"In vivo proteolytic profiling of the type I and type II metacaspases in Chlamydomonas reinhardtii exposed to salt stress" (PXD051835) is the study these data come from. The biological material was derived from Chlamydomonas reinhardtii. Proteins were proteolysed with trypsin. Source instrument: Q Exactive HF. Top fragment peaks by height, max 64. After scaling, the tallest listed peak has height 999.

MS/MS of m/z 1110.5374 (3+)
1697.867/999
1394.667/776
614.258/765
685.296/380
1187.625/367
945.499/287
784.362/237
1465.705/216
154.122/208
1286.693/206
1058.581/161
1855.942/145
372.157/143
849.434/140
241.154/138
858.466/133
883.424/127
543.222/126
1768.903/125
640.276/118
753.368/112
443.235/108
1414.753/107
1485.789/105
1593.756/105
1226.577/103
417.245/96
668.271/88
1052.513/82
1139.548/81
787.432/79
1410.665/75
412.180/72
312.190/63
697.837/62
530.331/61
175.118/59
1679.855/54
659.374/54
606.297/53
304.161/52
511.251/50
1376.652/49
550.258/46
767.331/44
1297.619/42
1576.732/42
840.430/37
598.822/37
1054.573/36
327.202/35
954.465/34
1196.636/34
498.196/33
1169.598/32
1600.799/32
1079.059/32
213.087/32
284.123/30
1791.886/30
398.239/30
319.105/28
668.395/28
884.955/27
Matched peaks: 175.118 is y1 +R, 304.161 is y2 +E, 417.245 is y3 +L, 530.331 is y4 +I, 659.374 is y5 +E, 787.432 is y6 +Q, 858.466 is y7 +A, 945.499 is y8 +S, 1058.581 is y9 +L, 1187.625 is y10 +E, 1286.693 is y11 +V, 1414.753 is y12 +Q, 1485.789 is y13 +A, 1697.867 is y15 +PD, 849.434 is y15++, 1768.903 is y16 +A, 884.955 is y16++, 1855.942 is y17 +S, 1679.855 is y15-H2O, 840.430 is y15-H2O++, 372.157 is b3-NH3, 543.222 is b5-NH3, 614.258 is b6-NH3, 685.296 is b7-NH3, 784.362 is b8-NH3, 954.465 is b10-NH3, 213.087 is int PD, 284.123 is int APD, 319.105 is int M[Oxidation]GN, 412.180 is int PDAQ, 511.251 is int PDAQV
Peptide call: QLM[Oxidation]GNAAVVADESTASAPDAQVELSAQEILER (99%)
Modified residues: oxidation on M3; Elemental formula: C138H229N39O54S; Monoisotopic mass: 3328.6093 Da; Precursor mass error: -5.7 ppm; Explained intensity: 63%; Backbone bonds with an ion: 16 of 31; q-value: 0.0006; Source protein: Protein phosphatase (CHLRE_06g256300v5, A8HY41); Precursor neutral mass: 3328.590 Da; Residues whose order the peaks leave open: Q1-A15, P18-D19